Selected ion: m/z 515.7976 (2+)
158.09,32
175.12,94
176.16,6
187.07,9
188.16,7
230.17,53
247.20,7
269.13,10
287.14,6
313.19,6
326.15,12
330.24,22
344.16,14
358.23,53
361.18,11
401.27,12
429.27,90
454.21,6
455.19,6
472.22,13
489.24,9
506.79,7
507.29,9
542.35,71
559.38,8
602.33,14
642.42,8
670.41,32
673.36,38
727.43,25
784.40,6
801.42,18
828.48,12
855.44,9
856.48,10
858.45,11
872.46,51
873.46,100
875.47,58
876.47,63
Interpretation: (tmt)-QALQGER
Assignment confidence: 0.99
Competing matches: none
Modified residues: a TMT 6/10/11-plex tag on the N-terminus | Formula: C40[13C]4H76N13[15N]O14 | Intensity explained: 63% | Protein: Neurofilament light polypeptide (Nefl, P08551) | Location: 158-164 | Protein's organism: Mus musculus
Fragment annotation:
  158.09 y1-NH3
  175.12 y1
  187.07 internal GE
  230.17 tag ion
  287.14 y2-NH3
  313.19 internal ALQ
  330.24 a1
  344.16 y3-NH3
  358.23 b1
  361.18 y3
  401.27 a2
  429.27 b2
  472.22 y4-NH3
  489.24 y4
  506.79 precursor-H2O^2
  507.29 precursor-NH3^2
  542.35 b3
  602.33 y5
  642.42 a4
  670.41 b4
  673.36 y6
  727.43 b5
  828.48 a6
  856.48 b6

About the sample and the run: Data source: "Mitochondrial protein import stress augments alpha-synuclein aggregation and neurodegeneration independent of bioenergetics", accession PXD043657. Species: Mus musculus. The digestion used trypsin. Acquisition instrument: Orbitrap Fusion Lumos.